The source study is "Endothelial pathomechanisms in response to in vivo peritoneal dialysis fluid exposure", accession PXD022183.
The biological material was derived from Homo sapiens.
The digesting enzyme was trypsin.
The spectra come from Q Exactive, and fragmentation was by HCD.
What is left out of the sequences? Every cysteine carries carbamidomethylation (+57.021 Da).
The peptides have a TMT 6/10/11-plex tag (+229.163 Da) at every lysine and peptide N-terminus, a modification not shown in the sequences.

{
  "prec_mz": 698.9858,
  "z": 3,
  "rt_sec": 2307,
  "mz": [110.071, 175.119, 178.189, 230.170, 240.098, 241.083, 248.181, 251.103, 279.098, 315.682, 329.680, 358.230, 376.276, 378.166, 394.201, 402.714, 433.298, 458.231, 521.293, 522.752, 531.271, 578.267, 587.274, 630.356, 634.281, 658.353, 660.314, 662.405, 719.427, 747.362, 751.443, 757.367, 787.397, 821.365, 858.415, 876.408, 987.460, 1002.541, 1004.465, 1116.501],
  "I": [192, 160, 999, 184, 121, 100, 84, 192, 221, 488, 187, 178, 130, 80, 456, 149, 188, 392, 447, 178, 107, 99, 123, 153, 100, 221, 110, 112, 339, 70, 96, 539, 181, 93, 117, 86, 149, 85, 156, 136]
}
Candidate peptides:
- QYHEQEETPEMM[+15.9949]AAR (50%)
- QYHEQEETPEM[+15.9949]MAAR (50%)
Same sequence; the site is what is uncertain.
Precursor neutral mass: 2093.936 Da
Matched peaks (top candidate):
ion	m/z
immonium H	110.071
y1+	175.119
cleaved tag	230.170
b3++	329.680
b1+	358.230
b4++	394.201
b5++	458.231
b2+	521.293
b6++	522.752
y5-CH4SO+	531.271
b7-H2O++	578.267
b7++	587.274
a3+	630.356
b3+	658.353
y6-CH4SO+	660.314
y7-CH4SO+	757.367
b4+	787.397
y7+	821.365
y8-CH4SO+	858.415
y9-CH4SO+	987.460
y10-CH4SO+	1116.501